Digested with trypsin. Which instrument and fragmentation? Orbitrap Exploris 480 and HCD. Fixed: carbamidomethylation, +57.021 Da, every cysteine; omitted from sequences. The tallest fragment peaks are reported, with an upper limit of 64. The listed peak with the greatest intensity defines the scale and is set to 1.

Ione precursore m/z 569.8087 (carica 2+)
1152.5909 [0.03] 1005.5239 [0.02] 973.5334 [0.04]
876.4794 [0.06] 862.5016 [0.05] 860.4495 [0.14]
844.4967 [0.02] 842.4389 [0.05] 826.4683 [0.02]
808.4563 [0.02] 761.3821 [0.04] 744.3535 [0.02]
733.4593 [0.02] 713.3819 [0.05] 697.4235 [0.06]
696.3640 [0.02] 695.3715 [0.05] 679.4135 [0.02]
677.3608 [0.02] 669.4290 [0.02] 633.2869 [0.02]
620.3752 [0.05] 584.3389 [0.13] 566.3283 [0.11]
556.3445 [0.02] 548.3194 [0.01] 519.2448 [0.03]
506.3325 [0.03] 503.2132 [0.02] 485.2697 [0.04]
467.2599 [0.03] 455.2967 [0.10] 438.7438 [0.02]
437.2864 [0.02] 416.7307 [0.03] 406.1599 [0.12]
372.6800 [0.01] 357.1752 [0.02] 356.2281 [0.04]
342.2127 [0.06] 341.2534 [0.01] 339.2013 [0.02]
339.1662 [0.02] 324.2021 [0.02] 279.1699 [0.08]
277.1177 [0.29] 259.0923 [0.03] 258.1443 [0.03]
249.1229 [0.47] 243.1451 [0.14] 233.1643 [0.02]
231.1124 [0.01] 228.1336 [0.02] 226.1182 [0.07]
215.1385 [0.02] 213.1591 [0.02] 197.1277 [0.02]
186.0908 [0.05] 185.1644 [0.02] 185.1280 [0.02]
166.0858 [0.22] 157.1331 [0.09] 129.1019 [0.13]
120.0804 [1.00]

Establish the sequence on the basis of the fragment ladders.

Precursor neutral mass is 1137.603 Da (m/z 569.8087, charge state 2+).

y ions: C-terminus first, starting mass water plus a proton (19.018):
y1 166.0858: +147.0680 = F
y2 279.1699: +113.0841 = L/I
y4 506.3325: +227.1626 = a gap, perhaps K + V
y5 620.3752: +114.0427 = N
y6 733.4593: +113.0841 = L/I
y7 862.5016: +129.0423 = E
From the last y ion to the intact peptide (MH+): 276.11 = a gap, perhaps E + F

With a proton (1.007) as the starting point, the b ladder from the N-terminus reads:
b2 277.1177: +276.1104 = a gap, perhaps E + F
b3 406.1599: +129.0422 = E
b4 519.2448: +113.0849 = L/I
b5 633.2869: +114.0421 = N
b6 761.3821: +128.0952 = K
b7 860.4495: +99.0674 = V
b8 973.5334: +113.0839 = L/I
From the last b ion up to MH+ less water: 147.07 = F

Combined: [276.1104 Da]ELNKVLF. These steps give only the mass of each gap. L is written for L/I.

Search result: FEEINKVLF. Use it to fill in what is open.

276.1104 Da is FE, whose residues add up to 276.111.
The whole peptide comes to 1137.607 Da, against 1137.603 measured.

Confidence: secure, 99%
Matched peaks: imm. F at 120.0804, y1 at 166.0858, internal VL-CO at 185.1644, internal VL at 213.1591, internal IN at 228.1336, internal NK at 243.1451, a2 at 249.1229, internal EE at 259.0923, b2 at 277.1177, y2 at 279.1699, internal EIN-H2O at 339.1662, internal KVL at 341.2534, internal NKV at 342.2127, internal INK at 356.2281, internal EIN at 357.1752, b6-NH3^2+ at 372.6800, b3 at 406.1599, internal INKV at 455.2967, internal EINK at 485.2697, y4 at 506.3325, b4 at 519.2448, y5 at 620.3752, b5 at 633.2869, y6 at 733.4593, b6-NH3 at 744.3535, b6 at 761.3821, b7-H2O at 842.4389, y7-H2O at 844.4967, b7 at 860.4495, y7 at 862.5016, b8 at 973.5334